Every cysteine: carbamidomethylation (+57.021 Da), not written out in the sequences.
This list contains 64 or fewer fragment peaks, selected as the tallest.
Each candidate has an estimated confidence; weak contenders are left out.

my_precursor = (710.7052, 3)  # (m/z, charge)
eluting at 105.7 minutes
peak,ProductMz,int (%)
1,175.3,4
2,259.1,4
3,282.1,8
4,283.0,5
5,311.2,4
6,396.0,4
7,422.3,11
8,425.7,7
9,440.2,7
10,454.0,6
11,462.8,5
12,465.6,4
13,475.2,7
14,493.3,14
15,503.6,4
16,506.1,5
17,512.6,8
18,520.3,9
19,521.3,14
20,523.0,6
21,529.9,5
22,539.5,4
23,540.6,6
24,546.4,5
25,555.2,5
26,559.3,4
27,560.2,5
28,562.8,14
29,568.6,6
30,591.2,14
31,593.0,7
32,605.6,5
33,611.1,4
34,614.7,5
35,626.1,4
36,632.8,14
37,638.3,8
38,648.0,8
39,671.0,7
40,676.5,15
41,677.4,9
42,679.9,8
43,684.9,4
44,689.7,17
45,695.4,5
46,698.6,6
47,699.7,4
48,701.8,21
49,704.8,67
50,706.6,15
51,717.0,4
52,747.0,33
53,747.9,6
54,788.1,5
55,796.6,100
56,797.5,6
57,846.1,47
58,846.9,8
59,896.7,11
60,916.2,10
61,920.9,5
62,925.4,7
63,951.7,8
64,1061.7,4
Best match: [-17.0265]-QVAGTVVDLWLDRGESFVR
How sure: almost certain, 99%
Monoisotopic mass: 2129.0906 Da; Mass error: +1.5 ppm; Intensity explained: 54%; Cleavages seen: 8 of 18; Measured neutral mass: 2129.094 Da
Assignments: 796.6 -> y(13)^2+ | 704.8 -> parent-H2O^3+ | 846.1 -> y(14)^2+ | 747.0 -> y(12)^2+ | 689.7 -> y(11)^2+ | 676.5 -> y(6)-H2O | 521.3 -> b(6)-H2O | 632.8 -> y(10)^2+ | 896.7 -> y(15)^2+ | 422.3 -> b(5)-H2O or y(10)^3+ | 916.2 -> y(16)-H2O^2+ | 951.7 -> y(17)-H2O^2+ | 638.3 -> b(7) | 282.1 -> b(3) | 440.2 -> b(5) | 175.3 -> y(1)

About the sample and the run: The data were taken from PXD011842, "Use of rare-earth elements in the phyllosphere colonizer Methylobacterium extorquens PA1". The sample analysed here came from Methylorubrum extorquens PA1. Recorded for this sample: strain: PA1; material: bacterial cells; setting: in planta (Arabidopsis thaliana phyllosphere). Digestion of the proteins employed trypsin. How were the spectra acquired? On Orbitrap Fusion, using HCD. Fragments were measured at unit resolution, so match them within 0.5 m/z.